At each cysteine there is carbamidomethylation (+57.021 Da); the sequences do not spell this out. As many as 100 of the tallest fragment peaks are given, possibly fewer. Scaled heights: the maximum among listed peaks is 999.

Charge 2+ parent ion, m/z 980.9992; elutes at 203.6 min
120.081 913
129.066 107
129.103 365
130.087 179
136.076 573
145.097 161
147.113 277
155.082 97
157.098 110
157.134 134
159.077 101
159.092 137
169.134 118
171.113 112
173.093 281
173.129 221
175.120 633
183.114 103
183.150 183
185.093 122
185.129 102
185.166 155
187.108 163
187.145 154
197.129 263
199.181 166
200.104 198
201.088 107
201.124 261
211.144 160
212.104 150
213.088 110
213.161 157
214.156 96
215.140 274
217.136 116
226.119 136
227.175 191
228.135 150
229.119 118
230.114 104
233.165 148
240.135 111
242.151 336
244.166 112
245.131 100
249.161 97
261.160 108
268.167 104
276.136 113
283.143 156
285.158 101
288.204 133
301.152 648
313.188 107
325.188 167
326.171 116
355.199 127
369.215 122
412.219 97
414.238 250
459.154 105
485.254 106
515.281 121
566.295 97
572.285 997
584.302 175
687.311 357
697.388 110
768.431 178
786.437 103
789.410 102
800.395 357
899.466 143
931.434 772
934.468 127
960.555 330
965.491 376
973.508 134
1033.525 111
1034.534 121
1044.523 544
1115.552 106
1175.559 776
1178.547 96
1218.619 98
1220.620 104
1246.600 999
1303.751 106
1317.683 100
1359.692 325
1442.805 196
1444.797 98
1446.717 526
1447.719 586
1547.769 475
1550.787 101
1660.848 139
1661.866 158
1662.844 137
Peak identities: 175.120 y1; 485.254 y3; 572.285 y4; 687.311 y5; 800.395 y6; 931.434 y7; 1044.523 y8; 1175.559 y9; 1246.600 y10; 1359.692 y11; 1446.717 y12; 1547.769 y13; 1660.848 y14; 173.093 b2; 301.152 b3; 414.238 b4; 515.281 b5; 786.437 b8; 155.082 b2-H2O; 283.143 b3-H2O; 584.302 b6-H2O; 697.388 b7-H2O; 768.431 b8-H2O; 899.466 b9-H2O; 145.097 a2; 157.134 internal LA-CO; 173.129 internal SL-CO; 183.114 internal SL-H2O; 185.129 internal LA; 187.145 internal LT-CO; 197.129 internal LT-H2O; 200.104 internal AQ; 201.124 internal SL; 214.156 internal QL-CO; 215.140 internal LT; 217.136 internal ML-CO; 229.119 internal LD; 242.151 internal QL; 245.131 internal ML; 313.188 internal AQL; 120.081 Imm-F; 136.076 Imm-Y; 1447.719 y12 13C
Ranking:
  TAQLTSLAMLMLDSFYR, 99%
Elemental formula: C87H141N21O26S2; Share of listed intensity explained: 64%; Bonds covered: 14 of 16; From protein: Myotubularin (MTM1, Q13496); Order not shown by the fragments: T1-A2, F15-Y16

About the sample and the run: Material from Homo sapiens was analysed. Conditions of this sample: run type: fraction series; strain: HEK293; material: cells; dose: 250 µg peptide; fraction: 04. The peptides result from digestion with trypsin. Frag. method: HCD.